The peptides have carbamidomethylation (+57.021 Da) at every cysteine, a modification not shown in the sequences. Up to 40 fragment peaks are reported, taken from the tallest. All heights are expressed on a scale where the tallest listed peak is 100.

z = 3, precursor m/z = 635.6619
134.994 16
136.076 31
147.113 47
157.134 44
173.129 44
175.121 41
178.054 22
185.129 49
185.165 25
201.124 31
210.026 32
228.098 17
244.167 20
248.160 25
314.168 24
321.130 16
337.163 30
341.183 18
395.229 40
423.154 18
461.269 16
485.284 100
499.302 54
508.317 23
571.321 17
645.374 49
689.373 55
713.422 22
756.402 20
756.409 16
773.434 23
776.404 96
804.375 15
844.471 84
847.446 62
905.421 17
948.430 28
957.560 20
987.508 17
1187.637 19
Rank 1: [Carbamyl]-TTTDKQTEIAQHIFTK
Reliability: strong
PTMs: carbamylation on the N-terminus
Elemental formula: C82H133N23O29
Theoretical neutral mass: 1903.9640 Da
Precursor error: -0.0 ppm
Matched intensity: 32%
Backbone bonds with an ion: 9 of 15
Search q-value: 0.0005
Source protein: Methionine--tRNA ligase, cytoplasmic (MES1, P00958)
Protein positions: 289-304
Precursor neutral mass: 1903.964 Da
Order taken from the database: T1-Q6, T7-E8
What each peak is: y1 (147.113); b2-H2O (228.098); y2 (248.160); internal AQH (337.163); y3 (395.229); y4 (508.317); y5 (645.374); y6-NH3 (756.402); y6 (773.434); y7 (844.471); b8 (948.430); y8 (957.560); y10 (1187.637)

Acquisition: Species listed for the study: Chlamydomonas reinhardtii and Saccharomyces cerevisiae. Conditions of this sample: material: cell lysate; medium: full medium with 2% glucose; extract: GFP-Trap co-immunoprecipitation, on-bead tryptic digest. Digestion protease: trypsin. The mass spectrometer used for acquisition was Q Exactive HF. Note that fragments of known charge are reported as if singly charged.